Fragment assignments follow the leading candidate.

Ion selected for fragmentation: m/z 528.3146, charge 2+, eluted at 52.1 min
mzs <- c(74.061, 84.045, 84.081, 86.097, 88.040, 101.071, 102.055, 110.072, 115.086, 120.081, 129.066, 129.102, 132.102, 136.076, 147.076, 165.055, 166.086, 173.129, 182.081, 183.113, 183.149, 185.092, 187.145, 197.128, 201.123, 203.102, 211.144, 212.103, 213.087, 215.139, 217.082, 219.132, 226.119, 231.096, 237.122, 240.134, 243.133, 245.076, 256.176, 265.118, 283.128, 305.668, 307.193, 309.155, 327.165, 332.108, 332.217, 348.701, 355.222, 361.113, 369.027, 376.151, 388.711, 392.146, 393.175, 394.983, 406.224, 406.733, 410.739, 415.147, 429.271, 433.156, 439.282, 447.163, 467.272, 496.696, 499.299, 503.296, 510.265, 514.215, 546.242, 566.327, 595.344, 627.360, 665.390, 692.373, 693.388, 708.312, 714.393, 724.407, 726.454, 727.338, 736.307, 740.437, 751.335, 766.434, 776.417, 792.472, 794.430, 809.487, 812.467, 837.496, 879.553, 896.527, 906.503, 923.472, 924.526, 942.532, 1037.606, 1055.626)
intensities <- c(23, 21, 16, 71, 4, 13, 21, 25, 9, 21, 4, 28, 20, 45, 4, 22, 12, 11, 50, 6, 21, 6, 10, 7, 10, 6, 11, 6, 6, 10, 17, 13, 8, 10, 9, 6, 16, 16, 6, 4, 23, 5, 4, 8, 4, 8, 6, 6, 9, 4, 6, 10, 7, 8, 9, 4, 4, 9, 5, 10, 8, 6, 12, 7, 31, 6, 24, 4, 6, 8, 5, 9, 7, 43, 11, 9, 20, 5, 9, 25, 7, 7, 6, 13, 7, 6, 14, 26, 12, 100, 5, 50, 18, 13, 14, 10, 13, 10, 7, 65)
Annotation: y1 at 132.102; y2 at 219.132; y3 at 332.217; y4 at 429.271; b2 at 256.176; b4 at 499.299; b5 at 627.360; b6 at 724.407; b7 at 837.496; b8 at 924.526; y2-H2O at 201.123; b5-NH3 2+ at 305.668; b7-NH3 2+ at 410.739; b8-H2O at 906.503; a8 at 896.527; prec at 1055.626; imm(Q-NH3) at 84.045; imm(K-NH3) at 84.081; imm(L/I) at 86.097; imm(D) at 88.040; imm(Q) at 101.071
Suggested sequence: RVKDQPLSL, very strong
Mods: none; Precursor error: +1.1 ppm; Intensity explained: 31%; Bonds covered: 6 of 8; Observed mass: 1054.615 Da; Order taken from the database: R1-V2, K3-D4

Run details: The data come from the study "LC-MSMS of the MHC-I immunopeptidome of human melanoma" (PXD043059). organism=Homo sapiens. The sample: extract: MHC class I immunoprecipitated peptides. No digest: the peptides were measured without adding a protease. The mass spectrometer was orbitrap.